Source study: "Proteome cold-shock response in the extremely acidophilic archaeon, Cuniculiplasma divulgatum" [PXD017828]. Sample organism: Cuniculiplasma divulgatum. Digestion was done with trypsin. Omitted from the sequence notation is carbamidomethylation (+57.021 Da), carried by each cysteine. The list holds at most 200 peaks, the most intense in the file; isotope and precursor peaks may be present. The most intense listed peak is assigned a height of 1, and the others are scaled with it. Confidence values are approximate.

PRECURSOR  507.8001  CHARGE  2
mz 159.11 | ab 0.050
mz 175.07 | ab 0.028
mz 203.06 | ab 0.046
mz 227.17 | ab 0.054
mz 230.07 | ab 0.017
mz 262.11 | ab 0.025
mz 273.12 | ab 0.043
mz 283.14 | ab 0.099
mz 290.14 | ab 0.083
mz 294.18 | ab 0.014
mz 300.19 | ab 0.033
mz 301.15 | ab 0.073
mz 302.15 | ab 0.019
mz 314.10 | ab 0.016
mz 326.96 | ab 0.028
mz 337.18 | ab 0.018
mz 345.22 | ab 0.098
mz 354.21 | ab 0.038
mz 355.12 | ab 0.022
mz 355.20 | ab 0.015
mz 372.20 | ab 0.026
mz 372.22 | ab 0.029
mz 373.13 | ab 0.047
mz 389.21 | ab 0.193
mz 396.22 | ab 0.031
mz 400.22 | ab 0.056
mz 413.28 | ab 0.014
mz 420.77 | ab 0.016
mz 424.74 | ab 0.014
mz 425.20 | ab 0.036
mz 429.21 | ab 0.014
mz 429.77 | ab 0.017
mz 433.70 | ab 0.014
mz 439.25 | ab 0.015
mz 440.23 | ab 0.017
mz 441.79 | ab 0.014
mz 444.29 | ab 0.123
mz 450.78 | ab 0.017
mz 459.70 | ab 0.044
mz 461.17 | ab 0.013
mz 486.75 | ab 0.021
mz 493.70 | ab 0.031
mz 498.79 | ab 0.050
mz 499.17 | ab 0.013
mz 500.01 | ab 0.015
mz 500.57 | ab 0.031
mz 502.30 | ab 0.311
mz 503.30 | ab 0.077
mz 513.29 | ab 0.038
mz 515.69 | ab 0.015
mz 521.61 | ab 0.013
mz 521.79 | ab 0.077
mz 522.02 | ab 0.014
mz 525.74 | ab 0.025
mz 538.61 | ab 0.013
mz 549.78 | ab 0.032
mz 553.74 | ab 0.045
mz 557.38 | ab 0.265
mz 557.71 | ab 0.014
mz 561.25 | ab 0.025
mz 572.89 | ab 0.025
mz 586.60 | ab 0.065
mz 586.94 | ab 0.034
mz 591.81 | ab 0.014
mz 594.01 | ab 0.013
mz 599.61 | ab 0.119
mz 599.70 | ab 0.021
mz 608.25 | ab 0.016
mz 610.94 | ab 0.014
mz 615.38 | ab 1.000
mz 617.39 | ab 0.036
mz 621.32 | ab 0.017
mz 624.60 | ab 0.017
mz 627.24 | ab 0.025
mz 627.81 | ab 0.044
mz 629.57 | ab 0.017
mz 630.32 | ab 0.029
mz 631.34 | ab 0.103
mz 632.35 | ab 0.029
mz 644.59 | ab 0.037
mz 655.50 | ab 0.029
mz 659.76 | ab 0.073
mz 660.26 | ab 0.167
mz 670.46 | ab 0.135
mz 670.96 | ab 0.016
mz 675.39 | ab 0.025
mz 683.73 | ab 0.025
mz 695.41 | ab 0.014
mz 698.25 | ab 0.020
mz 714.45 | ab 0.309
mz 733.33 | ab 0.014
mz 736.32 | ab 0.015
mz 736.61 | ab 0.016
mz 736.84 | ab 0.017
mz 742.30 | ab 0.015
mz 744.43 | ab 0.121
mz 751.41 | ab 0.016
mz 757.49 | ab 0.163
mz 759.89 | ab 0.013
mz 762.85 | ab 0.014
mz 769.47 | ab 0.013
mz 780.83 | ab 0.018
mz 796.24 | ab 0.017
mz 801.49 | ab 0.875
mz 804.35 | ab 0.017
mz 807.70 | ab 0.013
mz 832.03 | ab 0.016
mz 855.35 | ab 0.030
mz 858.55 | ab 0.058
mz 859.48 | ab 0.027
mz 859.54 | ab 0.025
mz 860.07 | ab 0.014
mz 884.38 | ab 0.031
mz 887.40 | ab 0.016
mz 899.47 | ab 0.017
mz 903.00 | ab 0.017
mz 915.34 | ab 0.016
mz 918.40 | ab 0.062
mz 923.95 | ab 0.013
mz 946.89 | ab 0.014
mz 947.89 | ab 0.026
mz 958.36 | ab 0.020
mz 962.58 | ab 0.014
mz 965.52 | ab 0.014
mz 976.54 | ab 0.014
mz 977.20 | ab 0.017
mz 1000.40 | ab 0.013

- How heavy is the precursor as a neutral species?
  Take the m/z, subtract 1.00728, multiply what remains by 2, and you get 1013.586 Da.

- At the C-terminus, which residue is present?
  Arginine (R)

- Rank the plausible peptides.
  GGVSVLLVDR (confidence 0.99)

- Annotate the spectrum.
  y2 at 290.14; y3 at 389.21; y4 at 502.30; y5 at 615.38; y6 at 714.45; y7 at 801.49; y8(2+) at 450.78; b4 at 301.15; b5 at 400.22; b6 at 513.29; y2-NH3 at 273.12; b4-H2O at 283.14; a5 at 372.22; precursor-H2O(2+) at 498.79; int. LL at 227.17; int. SVL at 300.19; b4 isotope at 302.15; y4 isotope at 503.30

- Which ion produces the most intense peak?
  m/z 615.38 is labelled y5, which refers to the last 5 residues (LLVDR), charge 1+.